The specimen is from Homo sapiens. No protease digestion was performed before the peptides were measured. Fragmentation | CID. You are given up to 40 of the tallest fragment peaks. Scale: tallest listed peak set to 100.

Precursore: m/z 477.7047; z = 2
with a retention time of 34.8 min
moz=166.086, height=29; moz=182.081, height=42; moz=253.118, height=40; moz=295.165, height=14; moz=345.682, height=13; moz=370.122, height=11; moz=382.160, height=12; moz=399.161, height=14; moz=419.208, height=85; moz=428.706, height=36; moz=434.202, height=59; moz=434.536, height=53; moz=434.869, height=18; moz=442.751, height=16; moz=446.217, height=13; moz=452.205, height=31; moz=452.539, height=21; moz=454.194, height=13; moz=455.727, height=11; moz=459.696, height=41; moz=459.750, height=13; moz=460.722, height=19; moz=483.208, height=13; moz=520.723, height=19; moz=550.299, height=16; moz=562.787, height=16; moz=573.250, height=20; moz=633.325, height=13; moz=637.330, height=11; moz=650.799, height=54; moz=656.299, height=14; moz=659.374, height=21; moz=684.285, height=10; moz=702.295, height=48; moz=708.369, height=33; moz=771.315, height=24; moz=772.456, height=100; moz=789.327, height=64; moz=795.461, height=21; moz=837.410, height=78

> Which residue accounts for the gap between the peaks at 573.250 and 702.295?
Gap: 129.045 | Match: glutamate (E) | Residue mass: 129.043

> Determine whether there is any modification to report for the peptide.
None.

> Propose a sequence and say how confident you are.
SPSEATESF, very strong

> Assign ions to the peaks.
y1 166.086
y2 253.118
y3 382.160
y4 483.208
b6 573.250
b7 702.295
b8 789.327
b5-H2O 454.194
b7-H2O 684.285
b8-H2O 771.315